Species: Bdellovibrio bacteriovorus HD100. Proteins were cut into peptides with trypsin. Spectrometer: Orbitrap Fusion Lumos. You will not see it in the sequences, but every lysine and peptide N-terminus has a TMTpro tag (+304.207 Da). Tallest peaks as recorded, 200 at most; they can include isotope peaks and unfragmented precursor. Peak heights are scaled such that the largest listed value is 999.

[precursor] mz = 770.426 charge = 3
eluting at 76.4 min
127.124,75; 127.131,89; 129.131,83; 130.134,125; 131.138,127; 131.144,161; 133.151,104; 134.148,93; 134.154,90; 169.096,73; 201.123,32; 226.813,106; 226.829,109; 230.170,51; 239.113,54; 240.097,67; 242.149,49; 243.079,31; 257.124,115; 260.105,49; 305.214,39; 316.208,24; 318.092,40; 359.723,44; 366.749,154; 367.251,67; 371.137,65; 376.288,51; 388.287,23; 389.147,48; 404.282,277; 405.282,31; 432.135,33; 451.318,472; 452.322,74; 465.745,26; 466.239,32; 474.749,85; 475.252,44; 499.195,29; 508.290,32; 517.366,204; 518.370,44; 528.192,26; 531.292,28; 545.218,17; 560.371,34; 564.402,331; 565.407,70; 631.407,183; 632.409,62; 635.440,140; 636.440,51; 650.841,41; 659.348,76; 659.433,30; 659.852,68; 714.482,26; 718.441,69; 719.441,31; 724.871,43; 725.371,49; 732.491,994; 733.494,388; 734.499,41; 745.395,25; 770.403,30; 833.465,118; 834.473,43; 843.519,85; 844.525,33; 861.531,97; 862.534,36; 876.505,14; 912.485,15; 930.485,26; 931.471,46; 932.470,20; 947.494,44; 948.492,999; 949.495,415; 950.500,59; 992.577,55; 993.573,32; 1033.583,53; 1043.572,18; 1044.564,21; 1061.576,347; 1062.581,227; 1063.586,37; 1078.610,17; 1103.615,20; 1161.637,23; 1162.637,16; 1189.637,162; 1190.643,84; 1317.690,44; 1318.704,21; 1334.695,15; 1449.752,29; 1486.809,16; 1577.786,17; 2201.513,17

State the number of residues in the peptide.
15 residues.

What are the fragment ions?
y1 451.318, y2 564.402, y3 635.440, y4 732.491, y4^2 366.749, y5 861.531, y6 992.577, b1 404.282, b2 517.366, b3 631.407, b4 718.441, b5 833.465, b6 948.492, b7 1061.576, b8 1189.637, b9 1317.690, b11 1577.786, y4-H2O 714.482, y5-H2O 843.519, y7-NH3 1103.615, b6-H2O 930.485, b6-NH3 931.471, b7-H2O 1043.572, a1 376.288, a7 1033.583, a8 1161.637, internal-PA 169.096, internal-IQ 242.149, internal-QQ 257.124, internal-QM 260.105, internal-SDD 318.092, internal-QME-H2O 371.137, internal-QME 389.147, internal-NSDD 432.135, cleaved tag 305.214, reporter 127.124, reporter 127.131, reporter 129.131, reporter 130.134, reporter 131.138, reporter 131.144, reporter 133.151, reporter 134.148, reporter 134.154, y4^2+i 367.251, b1+i 405.282, y1+i 452.322, b2+i 518.370, y2+i 565.407, b3+i 632.409, y3+i 636.440, b4+i 719.441, y4+i 733.494, y4+2i 734.499, b5+i 834.473, y5-H2O+i 844.525, y5+i 862.534, b6-NH3+i 932.470, b6+i 949.495, b6+2i 950.500, y6+i 993.573, b7+i 1062.581, b7+2i 1063.586, a8+i 1162.637, b8+i 1190.643, b9+i 1318.704

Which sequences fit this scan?
1. VLNSDDIQQMEPALK	99%

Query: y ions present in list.
y1, y2, y3, y4, y5 and y6.

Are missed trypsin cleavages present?
It has none.